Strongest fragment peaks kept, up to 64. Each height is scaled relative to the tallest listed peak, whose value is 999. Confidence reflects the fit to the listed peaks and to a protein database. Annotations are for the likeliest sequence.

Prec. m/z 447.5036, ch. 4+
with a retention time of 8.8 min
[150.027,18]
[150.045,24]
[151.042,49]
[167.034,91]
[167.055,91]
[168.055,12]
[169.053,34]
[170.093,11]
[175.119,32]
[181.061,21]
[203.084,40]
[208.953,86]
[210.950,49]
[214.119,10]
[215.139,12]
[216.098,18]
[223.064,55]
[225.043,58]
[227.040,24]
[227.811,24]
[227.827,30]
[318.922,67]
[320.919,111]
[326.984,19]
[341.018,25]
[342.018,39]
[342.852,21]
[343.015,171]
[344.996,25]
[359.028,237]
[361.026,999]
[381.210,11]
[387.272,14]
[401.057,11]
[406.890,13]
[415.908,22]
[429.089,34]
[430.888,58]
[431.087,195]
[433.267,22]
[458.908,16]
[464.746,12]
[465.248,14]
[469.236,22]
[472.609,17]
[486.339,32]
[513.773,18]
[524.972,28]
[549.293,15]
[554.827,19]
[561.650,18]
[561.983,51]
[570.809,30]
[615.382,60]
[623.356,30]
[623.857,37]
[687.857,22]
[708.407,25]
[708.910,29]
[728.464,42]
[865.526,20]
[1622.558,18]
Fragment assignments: 615.382: y5, 728.464: y6, 623.857: y10^2+ 13C, 175.119: y1, 486.339: y4, 623.356: y10^2+, 708.910: y12^2+ 13C, 708.407: y12^2+, 415.908: y10^3+, 433.267: y7^2+, 865.526: y7, 554.827: y9^2+, 216.098: b2, 472.609: y12^3+, 387.272: y3
Peptide matches:
1. SQGVGIHDKHIEVIVR	highly likely, 90%
Modifications: none | Monoisotopic mass: 1785.9850 Da | Precursor error: +0.2 ppm | Explained intensity: 12%

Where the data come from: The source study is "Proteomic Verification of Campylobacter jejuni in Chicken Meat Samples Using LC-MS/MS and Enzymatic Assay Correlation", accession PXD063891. Conditions of this sample: material: bacterial colonies isolated from retail chicken meat; medium: selective agar, microaerobic, 37 °C; extract: whole-cell lysate, in-gel trypsin digest. Cleaved with trypsin. Instrument of acquisition: Orbitrap Exploris 240.